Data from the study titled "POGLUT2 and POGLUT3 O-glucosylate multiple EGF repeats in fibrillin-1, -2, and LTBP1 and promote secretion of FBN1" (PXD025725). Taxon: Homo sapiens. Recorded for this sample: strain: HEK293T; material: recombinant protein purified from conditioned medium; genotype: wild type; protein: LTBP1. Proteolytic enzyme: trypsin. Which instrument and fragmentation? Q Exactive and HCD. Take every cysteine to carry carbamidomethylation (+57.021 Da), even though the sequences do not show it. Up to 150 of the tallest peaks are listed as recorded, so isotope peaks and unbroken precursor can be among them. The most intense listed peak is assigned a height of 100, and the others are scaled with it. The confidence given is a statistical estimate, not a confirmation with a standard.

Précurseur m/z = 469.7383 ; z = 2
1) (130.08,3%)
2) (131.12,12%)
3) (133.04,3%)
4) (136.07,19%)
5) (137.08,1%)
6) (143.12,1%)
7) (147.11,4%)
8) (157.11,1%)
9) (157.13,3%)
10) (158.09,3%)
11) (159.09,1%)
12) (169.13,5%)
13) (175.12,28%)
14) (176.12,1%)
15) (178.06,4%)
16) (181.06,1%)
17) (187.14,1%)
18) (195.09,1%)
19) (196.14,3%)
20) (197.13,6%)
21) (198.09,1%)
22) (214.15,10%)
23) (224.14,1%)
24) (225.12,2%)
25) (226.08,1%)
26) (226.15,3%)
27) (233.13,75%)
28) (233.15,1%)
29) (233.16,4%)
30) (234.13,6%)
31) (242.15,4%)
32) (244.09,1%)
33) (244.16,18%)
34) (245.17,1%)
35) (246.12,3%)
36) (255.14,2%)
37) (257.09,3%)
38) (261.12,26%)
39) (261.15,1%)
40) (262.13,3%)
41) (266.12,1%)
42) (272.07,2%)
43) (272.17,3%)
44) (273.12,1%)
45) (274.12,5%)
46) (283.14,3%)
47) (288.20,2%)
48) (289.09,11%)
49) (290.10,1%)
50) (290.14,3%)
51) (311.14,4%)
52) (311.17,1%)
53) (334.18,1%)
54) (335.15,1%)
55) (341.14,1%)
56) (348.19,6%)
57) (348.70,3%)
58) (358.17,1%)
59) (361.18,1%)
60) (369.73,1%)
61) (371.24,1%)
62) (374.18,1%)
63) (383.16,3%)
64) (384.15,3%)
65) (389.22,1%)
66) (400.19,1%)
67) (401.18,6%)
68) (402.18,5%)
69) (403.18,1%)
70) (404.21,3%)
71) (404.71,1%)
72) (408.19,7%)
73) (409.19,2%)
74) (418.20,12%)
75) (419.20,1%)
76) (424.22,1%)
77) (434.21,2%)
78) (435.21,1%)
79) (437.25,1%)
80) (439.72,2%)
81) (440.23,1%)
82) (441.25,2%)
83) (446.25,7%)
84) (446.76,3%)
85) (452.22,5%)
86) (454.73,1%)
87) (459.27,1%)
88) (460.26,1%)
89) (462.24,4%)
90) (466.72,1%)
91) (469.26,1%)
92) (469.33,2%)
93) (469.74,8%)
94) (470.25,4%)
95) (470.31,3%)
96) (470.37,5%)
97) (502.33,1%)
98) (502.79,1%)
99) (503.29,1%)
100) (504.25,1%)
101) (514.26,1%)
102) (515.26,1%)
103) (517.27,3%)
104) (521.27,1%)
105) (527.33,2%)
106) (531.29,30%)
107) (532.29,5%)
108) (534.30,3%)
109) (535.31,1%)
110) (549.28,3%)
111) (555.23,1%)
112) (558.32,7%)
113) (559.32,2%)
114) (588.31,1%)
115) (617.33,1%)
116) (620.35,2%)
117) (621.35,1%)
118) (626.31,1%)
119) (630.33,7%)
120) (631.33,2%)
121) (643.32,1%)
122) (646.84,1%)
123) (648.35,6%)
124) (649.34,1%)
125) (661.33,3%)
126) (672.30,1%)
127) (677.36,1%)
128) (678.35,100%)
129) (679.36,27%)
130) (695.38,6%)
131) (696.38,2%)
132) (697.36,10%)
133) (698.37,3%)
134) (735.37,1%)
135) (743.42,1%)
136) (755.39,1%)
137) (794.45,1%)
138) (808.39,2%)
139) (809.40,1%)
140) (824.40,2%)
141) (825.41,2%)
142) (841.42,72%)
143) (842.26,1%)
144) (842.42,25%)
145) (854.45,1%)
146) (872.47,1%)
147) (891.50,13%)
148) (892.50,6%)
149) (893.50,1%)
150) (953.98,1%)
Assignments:
m/z 175.12: y1
m/z 290.14: y2
m/z 418.20: y3
m/z 531.29: y4
m/z 678.35: y5
m/z 841.42: y6
m/z 261.12: b2
m/z 408.19: b3
m/z 521.27: b4
m/z 157.11: y1-H2O
m/z 158.09: y1-NH3
m/z 273.12: y2-NH3
m/z 400.19: y3-H2O
m/z 401.18: y3-NH3
m/z 514.26: y4-NH3
m/z 661.33: y5-NH3
m/z 824.40: y6-NH3
m/z 233.13: a2
m/z 469.74: precursor++
m/z 214.15: internal IQ-CO
m/z 242.15: internal IQ
m/z 244.09: internal QD
m/z 283.14: internal YF-CO
m/z 311.14: internal YF
m/z 389.22: internal FIQ
m/z 424.22: internal YFI
m/z 136.07: immonium Y
m/z 137.08: immonium Y iso1
m/z 176.12: y1 iso1
m/z 234.13: a2 iso1
m/z 262.13: b2 iso1
m/z 409.19: b3 iso1
m/z 419.20: y3 iso1
m/z 532.29: y4 iso1
m/z 679.36: y5 iso1
m/z 842.42: y6 iso1
Proposed sequence: PYFIQDR
Confidence in the match: 99%
Competing matches: n/a
Molecular formula: C44H63N11O12 | Matched intensity: 63% | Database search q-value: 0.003 | Source protein: Latent-transforming growth factor beta-binding protein 1 (LTBP1, Q14766) | Species: Homo sapiens | Measured neutral mass: 937.462 Da | Cleavage: one end was not made by the enzyme